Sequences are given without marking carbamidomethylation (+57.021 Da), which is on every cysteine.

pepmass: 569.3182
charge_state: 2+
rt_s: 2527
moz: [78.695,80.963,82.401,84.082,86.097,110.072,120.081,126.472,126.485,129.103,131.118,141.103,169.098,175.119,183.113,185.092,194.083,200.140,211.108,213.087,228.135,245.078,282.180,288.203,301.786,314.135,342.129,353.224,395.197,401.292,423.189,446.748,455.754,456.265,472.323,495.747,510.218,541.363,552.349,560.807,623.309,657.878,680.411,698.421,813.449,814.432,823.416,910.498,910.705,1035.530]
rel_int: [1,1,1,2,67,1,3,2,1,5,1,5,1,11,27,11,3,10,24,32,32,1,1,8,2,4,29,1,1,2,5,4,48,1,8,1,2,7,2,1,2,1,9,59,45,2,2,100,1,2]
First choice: LNPDEPALLR (almost certain)
PTMs: none
Theoretical neutral mass: 1136.6190 Da
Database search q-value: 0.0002
Organism: Sordaria macrospora
Neutral mass: 1136.622 Da
Fragment assignments:
* 175.119 = y1
* 288.203 = y2
* 401.292 = y3
* 472.323 = y4
* 698.421 = y6
* 813.449 = y7
* 910.498 = y8
* 455.754 = y8^2
* 228.135 = b2
* 552.349 = y5-NH3
* 680.411 = y6-H2O
* 446.748 = y8-H2O^2
* 211.108 = b2-NH3
* 423.189 = b4-NH3
* 200.140 = a2
* 560.807 = precursor-NH3^2
* 141.103 = internal-PA-CO
* 169.098 = internal-PA
* 185.092 = internal-PD-CO
* 213.087 = internal-PD
* 245.078 = internal-DE
* 282.180 = internal-PAL
* 342.129 = internal-PDE
* 510.218 = internal-PDEPA
* 86.097 = immonium L/I

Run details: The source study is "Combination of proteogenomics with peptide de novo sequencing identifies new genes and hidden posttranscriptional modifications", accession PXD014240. organism=Sordaria macrospora. The proteins were cleaved with trypsin.